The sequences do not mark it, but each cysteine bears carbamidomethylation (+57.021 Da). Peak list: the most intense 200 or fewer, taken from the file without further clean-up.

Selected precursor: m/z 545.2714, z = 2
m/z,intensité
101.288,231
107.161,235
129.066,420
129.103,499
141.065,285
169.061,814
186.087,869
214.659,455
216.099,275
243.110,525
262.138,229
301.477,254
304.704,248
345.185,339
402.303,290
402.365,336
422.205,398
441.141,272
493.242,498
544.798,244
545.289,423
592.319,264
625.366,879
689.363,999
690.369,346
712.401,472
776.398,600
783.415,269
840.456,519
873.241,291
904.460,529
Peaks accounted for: 422.205 = y3 +M(ox)QK; 493.242 = y4 +A; 592.319 = y5 +V; 689.363 = y6 +P; 345.185 = y6²⁺; 776.398 = y7 +S; 904.460 = y9 +GA; 186.087 = b2 +GQ; 243.110 = b3 +G; 129.103 = y1-H2O; 625.366 = y6-CH4SO; 712.401 = y7-CH4SO; 840.456 = y9-CH4SO; 169.061 = b2-NH3; 129.066 = internal-GA; 216.099 = internal-GAS; 690.369 = y6 13C
Call: GQGASPVAM(ox)QK - firm
Mods: oxidation on M9
Theoretical neutral mass: 1088.5284 Da
Error: -0.2 ppm
Bonds covered: 7 of 10
Measured neutral mass: 1088.528 Da
Order not shown by the fragments: G1-Q2, M9-K11

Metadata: Organism of origin: Sus scrofa domesticus. Peptides were produced with trypsin as the protease. Instrument = Q Exactive HF; fragmentation = HCD.